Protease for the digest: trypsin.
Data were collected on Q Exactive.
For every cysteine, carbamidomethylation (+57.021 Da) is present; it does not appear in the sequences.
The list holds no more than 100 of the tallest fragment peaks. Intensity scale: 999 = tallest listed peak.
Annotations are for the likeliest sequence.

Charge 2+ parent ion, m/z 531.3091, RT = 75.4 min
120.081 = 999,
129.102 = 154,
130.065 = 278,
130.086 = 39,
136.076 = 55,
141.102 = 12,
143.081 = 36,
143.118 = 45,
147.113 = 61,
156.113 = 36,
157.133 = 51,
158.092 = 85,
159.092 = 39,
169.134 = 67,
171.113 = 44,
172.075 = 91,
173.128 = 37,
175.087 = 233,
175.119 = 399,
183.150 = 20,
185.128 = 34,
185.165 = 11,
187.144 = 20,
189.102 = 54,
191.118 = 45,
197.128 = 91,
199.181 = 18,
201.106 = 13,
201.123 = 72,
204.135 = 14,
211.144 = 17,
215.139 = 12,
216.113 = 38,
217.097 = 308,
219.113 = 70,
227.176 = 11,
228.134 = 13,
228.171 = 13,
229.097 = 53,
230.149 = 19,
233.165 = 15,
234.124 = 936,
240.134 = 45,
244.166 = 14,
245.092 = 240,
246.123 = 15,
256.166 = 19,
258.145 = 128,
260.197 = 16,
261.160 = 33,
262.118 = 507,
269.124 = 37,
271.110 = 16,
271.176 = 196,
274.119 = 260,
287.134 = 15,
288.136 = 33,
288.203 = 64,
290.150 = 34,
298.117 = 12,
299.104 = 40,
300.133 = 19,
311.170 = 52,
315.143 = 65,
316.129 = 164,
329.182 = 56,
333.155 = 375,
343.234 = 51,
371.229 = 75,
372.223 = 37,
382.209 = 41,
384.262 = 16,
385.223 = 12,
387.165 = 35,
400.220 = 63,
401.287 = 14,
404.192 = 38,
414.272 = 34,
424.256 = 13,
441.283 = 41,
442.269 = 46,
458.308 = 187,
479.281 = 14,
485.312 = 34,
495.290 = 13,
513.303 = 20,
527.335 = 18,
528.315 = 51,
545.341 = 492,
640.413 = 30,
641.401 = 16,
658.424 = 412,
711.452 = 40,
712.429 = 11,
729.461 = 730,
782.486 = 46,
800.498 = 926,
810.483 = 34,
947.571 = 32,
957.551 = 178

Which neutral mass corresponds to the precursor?
(m/z − 1.00728) × 2 = 1060.604 Da.

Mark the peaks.
  175.119 y1 +R
  288.203 y2 +L
  401.287 y3 +I
  458.308 y4 +G
  545.341 y5 +S
  658.424 y6 +L
  729.461 y7 +A
  800.498 y8 +A
  947.571 y9 +F
  262.118 b2 +NF
  333.155 b3 +A
  404.192 b4 +A
  158.092 y1-NH3
  271.176 y2-NH3
  384.262 y3-NH3
  441.283 y4-NH3
  528.315 y5-NH3
  640.413 y6-H2O
  641.401 y6-NH3
  711.452 y7-H2O
  712.429 y7-NH3
  782.486 y8-H2O
  245.092 b2-NH3
  315.143 b3-H2O
  316.129 b3-NH3
  387.165 b4-NH3
  234.124 a2
  143.081 internal AA
  143.118 internal GI-CO
  157.133 internal AL-CO
  171.113 internal GI
  173.128 internal LS-CO
  185.128 internal AL
  191.118 internal FA-CO
  199.181 internal IL-CO
  201.123 internal LS
  219.113 internal FA
  227.176 internal IL
  240.134 internal LSG-H2O
  256.166 internal AAL
  258.145 internal LSG
  290.150 internal FAA
  329.182 internal ALSG
  371.229 internal LSGI
  120.081 F immonium

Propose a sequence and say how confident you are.
NFAALSGILR, 0.99

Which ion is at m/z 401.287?
The signal at m/z 401.287 is annotated y3: the last 3 residues (ILR), charge 1+.